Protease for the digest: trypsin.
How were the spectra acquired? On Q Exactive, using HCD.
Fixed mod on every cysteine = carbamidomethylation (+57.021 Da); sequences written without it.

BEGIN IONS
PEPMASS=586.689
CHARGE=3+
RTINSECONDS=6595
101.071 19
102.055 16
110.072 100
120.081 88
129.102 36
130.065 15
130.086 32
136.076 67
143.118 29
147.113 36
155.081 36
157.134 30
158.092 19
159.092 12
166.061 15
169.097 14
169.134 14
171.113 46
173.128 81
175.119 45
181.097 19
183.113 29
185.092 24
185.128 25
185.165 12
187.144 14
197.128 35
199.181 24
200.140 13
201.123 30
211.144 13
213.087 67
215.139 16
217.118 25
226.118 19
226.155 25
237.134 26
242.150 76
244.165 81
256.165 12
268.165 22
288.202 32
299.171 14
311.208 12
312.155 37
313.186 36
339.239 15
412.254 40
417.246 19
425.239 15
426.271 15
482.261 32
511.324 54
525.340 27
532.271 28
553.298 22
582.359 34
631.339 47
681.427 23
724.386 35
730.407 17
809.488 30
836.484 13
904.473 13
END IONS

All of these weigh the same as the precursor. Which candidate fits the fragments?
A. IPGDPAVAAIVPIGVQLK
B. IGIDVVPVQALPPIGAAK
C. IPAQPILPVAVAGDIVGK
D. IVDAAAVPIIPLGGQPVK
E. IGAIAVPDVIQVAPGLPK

Choose E, IGAIAVPDVIQVAPGLPK. A count of matched b and y ions gives 4 for A, 2 for B, 2 for C, 2 for D and 12 for E.

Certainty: firm
Marked peaks: imm(Q) 101.071; y(1)-H2O 129.102; y(1)-NH3 130.086; a(2) 143.118; y(1) 147.113; b(2) 171.113; APG internal 226.118; y(2)-H2O 226.155; b(3) 242.150; y(2) 244.165; y(5)²⁺ 256.165; AVP internal 268.165; QVA internal 299.171; VPD internal 312.155; GAIA internal 313.186; y(3)-H2O 339.239; IQVA internal 412.254; PDVI internal 425.239; b(5) 426.271; y(5) 511.324; b(6) 525.340; PDVIQ internal 553.298; y(6) 582.359; y(7) 681.427; y(8) 809.488; b(9) 836.484